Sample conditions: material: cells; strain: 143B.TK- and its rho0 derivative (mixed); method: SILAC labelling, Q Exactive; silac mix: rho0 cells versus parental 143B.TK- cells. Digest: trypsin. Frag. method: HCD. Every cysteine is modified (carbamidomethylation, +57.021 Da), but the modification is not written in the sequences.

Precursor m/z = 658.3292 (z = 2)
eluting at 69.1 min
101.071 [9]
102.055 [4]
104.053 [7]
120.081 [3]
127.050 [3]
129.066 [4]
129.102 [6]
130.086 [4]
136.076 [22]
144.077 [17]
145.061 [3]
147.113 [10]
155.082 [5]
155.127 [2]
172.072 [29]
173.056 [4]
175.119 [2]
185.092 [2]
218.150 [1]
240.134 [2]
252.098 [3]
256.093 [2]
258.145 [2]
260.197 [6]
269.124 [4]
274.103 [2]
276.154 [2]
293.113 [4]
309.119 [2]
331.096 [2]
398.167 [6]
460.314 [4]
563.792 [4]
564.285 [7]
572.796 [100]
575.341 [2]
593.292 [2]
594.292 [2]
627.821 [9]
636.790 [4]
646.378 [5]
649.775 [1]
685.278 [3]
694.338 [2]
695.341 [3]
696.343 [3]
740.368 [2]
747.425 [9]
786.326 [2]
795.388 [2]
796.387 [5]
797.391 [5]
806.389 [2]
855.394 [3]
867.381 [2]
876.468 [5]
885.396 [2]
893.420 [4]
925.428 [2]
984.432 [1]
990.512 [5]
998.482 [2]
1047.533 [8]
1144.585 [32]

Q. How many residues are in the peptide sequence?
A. The peptide is 12 residues long.

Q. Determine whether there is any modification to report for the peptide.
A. Yes. What should be reported: carbamylation on the N-terminus.

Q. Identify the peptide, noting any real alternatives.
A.
- (carb)-QPGNETADTVLK - confident

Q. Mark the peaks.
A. 147.113 (y1 +K) | 260.197 (y2 +L) | 460.314 (y4 +TV) | 575.341 (y5 +D) | 646.378 (y6 +A) | 747.425 (y7 +T) | 876.468 (y8 +E) | 990.512 (y9 +N) | 1047.533 (y10 +G) | 1144.585 (y11 +P) | 572.796 (y11 2+) | 172.072 (b1 +(carb)-Q) | 269.124 (b2 +P) | 129.102 (y1-H2O) | 130.086 (y1-NH3) | 563.792 (y11-H2O 2+) | 564.285 (y11-NH3 2+) | 252.098 (b2-NH3) | 309.119 (b3-NH3) | 144.077 (a1) | 155.082 (PG internal) | 398.167 (PGNE internal) | 101.071 (imm. Q) | 102.055 (imm. E)

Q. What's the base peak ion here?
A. That's y11 2+ at m/z 572.796, in other words the last 11 residues (PGNETADTVLK), charge 2+.